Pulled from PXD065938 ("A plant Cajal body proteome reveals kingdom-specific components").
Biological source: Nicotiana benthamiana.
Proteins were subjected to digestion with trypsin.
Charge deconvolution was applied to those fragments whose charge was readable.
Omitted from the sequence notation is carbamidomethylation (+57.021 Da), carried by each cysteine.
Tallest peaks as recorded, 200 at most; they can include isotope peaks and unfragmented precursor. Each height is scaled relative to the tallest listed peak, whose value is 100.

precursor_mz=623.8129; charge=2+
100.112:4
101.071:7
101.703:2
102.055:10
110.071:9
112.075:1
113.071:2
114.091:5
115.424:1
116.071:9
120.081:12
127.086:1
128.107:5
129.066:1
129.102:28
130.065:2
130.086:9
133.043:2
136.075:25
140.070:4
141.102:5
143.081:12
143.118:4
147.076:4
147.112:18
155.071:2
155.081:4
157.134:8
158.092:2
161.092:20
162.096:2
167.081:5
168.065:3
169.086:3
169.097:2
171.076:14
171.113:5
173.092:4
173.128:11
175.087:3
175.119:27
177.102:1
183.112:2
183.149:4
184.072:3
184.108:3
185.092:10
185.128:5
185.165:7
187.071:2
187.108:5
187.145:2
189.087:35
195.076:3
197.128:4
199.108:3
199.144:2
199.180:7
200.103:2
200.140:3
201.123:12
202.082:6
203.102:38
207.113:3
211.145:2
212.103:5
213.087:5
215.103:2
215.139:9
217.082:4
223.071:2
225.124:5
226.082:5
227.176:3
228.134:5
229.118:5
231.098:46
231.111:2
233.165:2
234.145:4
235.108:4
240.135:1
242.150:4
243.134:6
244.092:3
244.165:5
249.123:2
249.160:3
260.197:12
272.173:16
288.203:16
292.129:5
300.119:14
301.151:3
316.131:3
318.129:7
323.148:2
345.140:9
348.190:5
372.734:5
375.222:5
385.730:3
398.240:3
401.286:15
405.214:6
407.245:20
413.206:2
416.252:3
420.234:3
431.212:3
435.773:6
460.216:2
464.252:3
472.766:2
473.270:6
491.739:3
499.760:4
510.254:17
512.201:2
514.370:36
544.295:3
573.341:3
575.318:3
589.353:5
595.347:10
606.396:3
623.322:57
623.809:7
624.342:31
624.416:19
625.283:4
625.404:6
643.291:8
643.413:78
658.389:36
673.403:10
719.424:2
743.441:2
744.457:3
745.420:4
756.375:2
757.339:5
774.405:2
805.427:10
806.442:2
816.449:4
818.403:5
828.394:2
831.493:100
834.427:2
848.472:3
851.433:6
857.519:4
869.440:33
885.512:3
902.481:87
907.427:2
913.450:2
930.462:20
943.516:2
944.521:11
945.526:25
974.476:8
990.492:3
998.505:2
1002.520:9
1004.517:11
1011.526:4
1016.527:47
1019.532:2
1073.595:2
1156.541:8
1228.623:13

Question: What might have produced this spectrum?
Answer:
1. TENPSETLDLK (99%)

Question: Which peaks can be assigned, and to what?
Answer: 902.48 -> y8+; 1016.53 -> y9+; 231.10 -> b2+; 203.10 -> a2+; 129.10 -> y1-H2O+; 147.11 -> y1+; 300.12 -> internal SET-H2O; 260.20 -> y2+; 102.06 -> immonium E; 805.43 -> y7+; 345.14 -> b3+; 130.09 -> y1-NH3+; 643.29 -> internal PSETLD; 318.13 -> internal SET; 623.81 -> p++; 375.22 -> y3+; 213.09 -> b2-H2O+; 589.35 -> y5+; 499.76 -> y9-H2O++; 431.21 -> internal SETL; 512.20 -> b5-NH3+; 998.51 -> y9-H2O+

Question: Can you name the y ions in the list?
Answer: y1, y2, y3, y5, y7, y8 and y9.

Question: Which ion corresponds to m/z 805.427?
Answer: The peak at m/z 805.427 is assigned to y7+, which represents the last 7 residues (SETLDLK), charge 1+.

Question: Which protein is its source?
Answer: Uncharacterized protein LOC104214101 isoform X1 (LOC104214101, A0A1U7VJK1, Nicotiana sylvestris), residues 734 to 744 (not unique: other genes encoding it, 2).

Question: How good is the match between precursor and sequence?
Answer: Calculation gives m/z 623.8117, hence an error of +1.9 ppm.